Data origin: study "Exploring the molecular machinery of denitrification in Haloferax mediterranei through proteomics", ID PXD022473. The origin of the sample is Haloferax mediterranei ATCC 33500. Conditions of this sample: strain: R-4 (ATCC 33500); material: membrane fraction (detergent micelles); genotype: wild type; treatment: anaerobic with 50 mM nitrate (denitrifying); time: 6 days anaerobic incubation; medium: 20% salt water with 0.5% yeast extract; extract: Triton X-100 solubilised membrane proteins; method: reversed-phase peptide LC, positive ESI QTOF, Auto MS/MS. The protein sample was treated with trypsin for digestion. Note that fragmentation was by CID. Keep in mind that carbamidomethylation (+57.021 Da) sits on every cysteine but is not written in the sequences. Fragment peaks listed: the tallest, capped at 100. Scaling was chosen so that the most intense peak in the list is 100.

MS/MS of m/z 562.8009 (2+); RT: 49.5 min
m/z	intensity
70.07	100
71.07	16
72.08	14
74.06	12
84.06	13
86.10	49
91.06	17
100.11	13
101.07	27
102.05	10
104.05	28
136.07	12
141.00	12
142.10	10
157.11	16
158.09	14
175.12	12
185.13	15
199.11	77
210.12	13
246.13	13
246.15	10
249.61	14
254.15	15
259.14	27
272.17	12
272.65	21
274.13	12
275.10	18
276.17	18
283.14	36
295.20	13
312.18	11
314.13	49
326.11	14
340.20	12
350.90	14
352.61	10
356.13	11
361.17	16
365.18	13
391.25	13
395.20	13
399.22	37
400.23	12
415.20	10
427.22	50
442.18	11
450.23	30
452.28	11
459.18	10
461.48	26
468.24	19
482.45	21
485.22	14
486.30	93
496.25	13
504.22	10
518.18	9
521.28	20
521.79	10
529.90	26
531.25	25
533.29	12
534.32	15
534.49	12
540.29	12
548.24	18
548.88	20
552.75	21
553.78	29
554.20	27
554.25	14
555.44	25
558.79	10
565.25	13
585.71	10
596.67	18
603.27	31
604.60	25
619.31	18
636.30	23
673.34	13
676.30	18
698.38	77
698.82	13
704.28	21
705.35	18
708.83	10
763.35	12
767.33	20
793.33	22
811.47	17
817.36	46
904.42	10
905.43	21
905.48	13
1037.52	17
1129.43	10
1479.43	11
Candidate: PTDIPDPITR [99%]
Precursor mass error: -0.1 ppm | Bond coverage: 6 of 9 | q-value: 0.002 | From protein: Copper-containing nitrite reductase (aniA, I3R6L2) | Protein positions: 59-68 | Protein's organism: Haloferax mediterranei | Measured neutral mass: 1123.587 Da
Fragment ions: 70.07: Imm-P, 486.30: y4+, 199.11: b2+, 698.38: y6+, 427.22: b4+, 314.13: b3+, 86.10: Imm-L/I, 399.22: a4+, 259.14: y2-NH3+, 276.17: y2+, 811.47: y7+, 71.07: Imm-P iso1, 74.06: Imm-T, 175.12: y1+